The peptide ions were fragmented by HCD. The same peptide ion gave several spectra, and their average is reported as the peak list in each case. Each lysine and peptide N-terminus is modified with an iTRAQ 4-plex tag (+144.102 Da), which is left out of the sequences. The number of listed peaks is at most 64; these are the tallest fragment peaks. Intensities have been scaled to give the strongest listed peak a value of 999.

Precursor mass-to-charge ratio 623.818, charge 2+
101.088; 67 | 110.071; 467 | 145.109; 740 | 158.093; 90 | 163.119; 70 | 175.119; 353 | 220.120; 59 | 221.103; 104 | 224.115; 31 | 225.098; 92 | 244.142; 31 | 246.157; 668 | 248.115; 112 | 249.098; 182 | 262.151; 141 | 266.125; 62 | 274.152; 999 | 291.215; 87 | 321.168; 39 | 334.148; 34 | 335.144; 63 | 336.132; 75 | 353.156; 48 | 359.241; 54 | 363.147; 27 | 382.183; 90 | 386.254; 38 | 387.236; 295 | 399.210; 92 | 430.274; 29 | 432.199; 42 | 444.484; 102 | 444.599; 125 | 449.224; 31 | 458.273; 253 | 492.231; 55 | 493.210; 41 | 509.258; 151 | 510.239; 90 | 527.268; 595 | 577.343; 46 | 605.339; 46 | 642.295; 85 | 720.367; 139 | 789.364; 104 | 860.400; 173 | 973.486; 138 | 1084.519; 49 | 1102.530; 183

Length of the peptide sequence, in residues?
Peptide length = 9 residues.

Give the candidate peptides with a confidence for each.
EIAFDQHSR
How sure: very high, 99%
Close rivals: none

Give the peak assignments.
274.152: b1, 145.109: whole tag, 246.157: a1, 527.268: y4, 110.071: immonium H, 175.119: y1, 387.236: b2, 458.273: b3, 860.400: y7, 509.258: y4-18, 262.151: y2, 720.367: b5, 973.486: y8, 789.364: y6, 399.210: y3, 225.098: int HS, 382.183: y3-17, 158.093: y1-17, 510.239: y4-17, 642.295: y5, 335.144: int QHS-18, 266.125: int QH, 359.241: a2, 353.156: int QHS, 605.339: b4, 577.343: a4, 244.142: y2-18, 430.274: a3

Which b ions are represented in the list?
b1, b2, b3, b4 and b5.

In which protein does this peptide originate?
Chaperonin 60 subunit alpha 1, chloroplastic (CPN60A1, P21238), residues 50 to 58.

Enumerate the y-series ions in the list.
y1, y2, y3, y4, y5, y6, y7 and y8.

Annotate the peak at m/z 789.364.
m/z 789.364 = y6; the last 6 residues (FDQHSR), charge 1+.